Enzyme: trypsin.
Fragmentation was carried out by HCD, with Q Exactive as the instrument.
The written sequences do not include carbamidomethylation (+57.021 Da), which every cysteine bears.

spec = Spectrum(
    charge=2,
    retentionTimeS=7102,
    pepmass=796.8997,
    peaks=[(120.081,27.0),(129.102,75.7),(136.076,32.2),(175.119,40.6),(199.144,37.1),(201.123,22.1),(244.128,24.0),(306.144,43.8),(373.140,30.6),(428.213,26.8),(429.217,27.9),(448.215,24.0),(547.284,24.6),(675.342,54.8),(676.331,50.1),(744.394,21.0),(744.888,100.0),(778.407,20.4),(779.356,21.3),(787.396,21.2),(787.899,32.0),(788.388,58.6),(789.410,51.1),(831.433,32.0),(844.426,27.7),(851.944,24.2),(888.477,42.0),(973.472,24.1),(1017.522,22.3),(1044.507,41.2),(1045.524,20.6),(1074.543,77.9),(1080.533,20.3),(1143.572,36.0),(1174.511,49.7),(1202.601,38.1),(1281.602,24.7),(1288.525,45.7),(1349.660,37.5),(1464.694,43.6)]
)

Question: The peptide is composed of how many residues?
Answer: 14 residues long.

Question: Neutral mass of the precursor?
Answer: Multiplying (m/z − 1.00728) by 2 gives a neutral mass of 1591.785 Da.

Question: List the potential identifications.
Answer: KDFQGEVIEVSGER
Assignment confidence: high

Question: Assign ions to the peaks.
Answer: y1 = 175.12 | y4 = 448.22 | y5 = 547.28 | y6 = 676.33 | y7 = 789.41 | y8 = 888.48 | y9 = 1017.52 | y10 = 1074.54 | y11 = 1202.60 | y12 = 1349.66 | y12^2+ = 675.34 | y13 = 1464.69 | b2 = 244.13 | precursor-18^2+ = 787.90 | precursor-17^2+ = 788.39 | imm(F) = 120.08

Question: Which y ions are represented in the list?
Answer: y1, y4, y5, y6, y7, y8, y9, y10, y11, y12 and y13.

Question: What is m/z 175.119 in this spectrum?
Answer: The peak at m/z 175.119 is assigned to y1, which represents the last residue (R), charge 1+.

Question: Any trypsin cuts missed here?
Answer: No cut occurred after K1, so the count is 1.

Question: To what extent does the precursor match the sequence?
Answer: The m/z calculates to 796.8994, so the error is +0.4 ppm.